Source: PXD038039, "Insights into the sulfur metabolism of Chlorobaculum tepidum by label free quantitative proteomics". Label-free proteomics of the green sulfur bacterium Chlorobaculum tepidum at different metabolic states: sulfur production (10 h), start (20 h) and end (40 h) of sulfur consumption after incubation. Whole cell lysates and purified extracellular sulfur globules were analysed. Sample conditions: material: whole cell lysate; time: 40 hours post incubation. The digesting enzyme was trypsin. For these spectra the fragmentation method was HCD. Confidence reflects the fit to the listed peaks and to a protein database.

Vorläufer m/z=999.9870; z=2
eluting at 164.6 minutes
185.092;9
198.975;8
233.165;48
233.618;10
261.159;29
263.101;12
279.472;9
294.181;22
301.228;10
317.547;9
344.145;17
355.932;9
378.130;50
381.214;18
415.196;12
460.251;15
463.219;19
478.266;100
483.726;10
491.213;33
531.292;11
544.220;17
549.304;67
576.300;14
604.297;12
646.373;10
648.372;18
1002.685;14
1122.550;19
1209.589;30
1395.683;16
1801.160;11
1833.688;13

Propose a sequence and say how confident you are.
LFDDIWSGSQMAVAPSFK (confident)

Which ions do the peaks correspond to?
  185.092 PS internal
  233.165 a2
  261.159 b2
  263.101 FD internal
  294.181 y2
  344.145 DDI internal
  378.130 FDD internal
  381.214 y3
  415.196 DIW internal
  460.251 y4-H2O
  463.219 a4
  478.266 y4
  491.213 b4
  531.292 y5-H2O
  549.304 y5
  576.300 a5
  604.297 b5
  648.372 y6
  1122.550 y11
  1209.589 y12
  1395.683 y13

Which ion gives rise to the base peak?
Assignment for m/z 478.266: y4, i.e. the last 4 residues (PSFK), charge 1+.

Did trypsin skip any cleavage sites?
No missed cleavages.

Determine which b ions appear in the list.
b2, b4 and b5.